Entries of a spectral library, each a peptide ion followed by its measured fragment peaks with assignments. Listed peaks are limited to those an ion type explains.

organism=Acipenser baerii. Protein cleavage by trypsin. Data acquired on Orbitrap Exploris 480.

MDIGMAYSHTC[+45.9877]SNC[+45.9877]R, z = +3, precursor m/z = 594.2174
<peak mz="104.053" i="77"/> [M immonium]
<peak mz="110.071" i="18"/> [H immonium]
<peak mz="136.076" i="18"/> [Y immonium]
<peak mz="161.074" i="12"/> [int. GM-28]
<peak mz="171.113" i="4"/> [int. IG]
<peak mz="175.117" i="6"/> [y1]
<peak mz="189.069" i="20"/> [int. GM]
<peak mz="219.079" i="23"/> [a2]
<peak mz="225.098" i="10"/> [int. SH]
<peak mz="229.119" i="6"/> [int. DI]
<peak mz="247.075" i="57"/> [b2]
<peak mz="260.107" i="21"/> [int. GMA]
<peak mz="286.140" i="20"/> [int. DIG]
<peak mz="302.155" i="5"/> [int. IGM]
<peak mz="360.160" i="4"/> [b3]
<peak mz="417.179" i="5"/> [b4]
<peak mz="525.189" i="7"/> [y4]
<peak mz="674.187" i="30"/> [y5]
<peak mz="775.236" i="67"/> [y6]
<peak mz="894.284" i="5"/> [y7-18]
<peak mz="912.294" i="73"/> [y7]
<peak mz="981.315" i="27"/> [y8-18]
<peak mz="999.328" i="100"/> [y8]
<peak mz="1144.377" i="8"/> [y9-18]
<peak mz="1162.388" i="64"/> [y9]
<peak mz="1215.416" i="11"/> [y10-18]
<peak mz="1233.428" i="57"/> [y10]
<peak mz="1364.465" i="16"/> [y11]
<peak mz="1403.483" i="13"/> [y12-18]
<peak mz="1421.497" i="72"/> [y12]
<peak mz="1534.574" i="16"/> [y13]
<peak mz="1649.600" i="10"/> [y14]
Estimated probability: 99%

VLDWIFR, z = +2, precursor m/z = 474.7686
<peak mz="120.081" i="6"/> [F immonium]
<peak mz="159.091" i="3"/> [W immonium]
<peak mz="175.118" i="11"/> [y1]
<peak mz="213.160" i="8"/> [b2]
<peak mz="305.162" i="5"/> [y2-17]
<peak mz="322.187" i="6"/> [y2]
<peak mz="328.188" i="6"/> [b3]
<peak mz="415.200" i="3"/> [int. LDW]
<peak mz="435.272" i="8"/> [y3]
<peak mz="621.351" i="43"/> [y4]
<peak mz="736.383" i="100"/> [y5]
<peak mz="849.462" i="27"/> [y6]
Estimated probability: 99%

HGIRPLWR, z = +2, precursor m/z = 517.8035
<peak mz="110.071" i="16"/> [H immonium]
<peak mz="159.089" i="2"/> [W immonium]
<peak mz="175.119" i="10"/> [y1]
<peak mz="195.088" i="4"/> [b2]
<peak mz="308.172" i="1"/> [b3]
<peak mz="447.248" i="1"/> [b4-17]
<peak mz="464.274" i="2"/> [b4]
<peak mz="571.335" i="6"/> [y4]
<peak mz="674.413" i="1"/> [b6]
<peak mz="710.406" i="2"/> [y5-17]
<peak mz="823.493" i="3"/> [y6-17]
<peak mz="832.495" i="5"/> [a7]
<peak mz="860.488" i="5"/> [b7]
<peak mz="880.517" i="13"/> [y7-17]
<peak mz="897.545" i="2"/> [y7]
<peak mz="1034.600" i="100"/> [precursor]
Estimated probability: 99%

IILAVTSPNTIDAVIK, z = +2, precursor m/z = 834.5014
<peak mz="147.111" i="9"/> [y1]
<peak mz="199.180" i="68"/> [a2]
<peak mz="227.175" i="84"/> [b2]
<peak mz="260.197" i="8"/> [y2]
<peak mz="284.194" i="21"/> [int. LAV]
<peak mz="298.212" i="24"/> [int. ILA]
<peak mz="340.259" i="46"/> [b3]
<peak mz="397.283" i="22"/> [int. ILAV]
<peak mz="411.294" i="34"/> [b4]
<peak mz="430.300" i="15"/> [y4]
<peak mz="510.367" i="6"/> [b5]
<peak mz="541.260" i="10"/> [int. PNTID]
<peak mz="545.332" i="14"/> [y5]
<peak mz="759.458" i="9"/> [y7]
<peak mz="970.556" i="81"/> [y9]
<peak mz="1057.589" i="49"/> [y10]
<peak mz="1158.635" i="100"/> [y11]
<peak mz="1239.695" i="6"/> [y12-18]
<peak mz="1257.704" i="42"/> [y12]
Estimated probability: 99%

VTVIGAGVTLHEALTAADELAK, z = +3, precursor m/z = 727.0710
<peak mz="110.072" i="6"/> [H immonium]
<peak mz="129.101" i="10"/> [y1-18]
<peak mz="147.111" i="13"/> [y1]
<peak mz="173.127" i="34"/> [a2]
<peak mz="201.123" i="38"/> [b2]
<peak mz="218.150" i="15"/> [y2]
<peak mz="282.181" i="59"/> [b3-18]
<peak mz="331.233" i="7"/> [y3]
<peak mz="460.277" i="8"/> [y4]
<peak mz="646.342" i="9"/> [y6]
<peak mz="717.376" i="11"/> [y7]
<peak mz="818.426" i="13"/> [y8]
<peak mz="931.508" i="14"/> [y9]
<peak mz="1002.545" i="20"/> [y10]
<peak mz="1131.589" i="29"/> [y11]
<peak mz="1268.649" i="37"/> [y12]
<peak mz="1381.732" i="15"/> [y13]
<peak mz="1482.777" i="12"/> [y14]
<peak mz="1581.842" i="6"/> [y15]
<peak mz="1709.900" i="14"/> [y17]
<peak mz="1766.929" i="100"/> [y18]
<peak mz="1880.013" i="60"/> [y19]
<peak mz="1979.083" i="26"/> [y20]
<peak mz="2080.138" i="7"/> [y21]
Estimated probability: 99%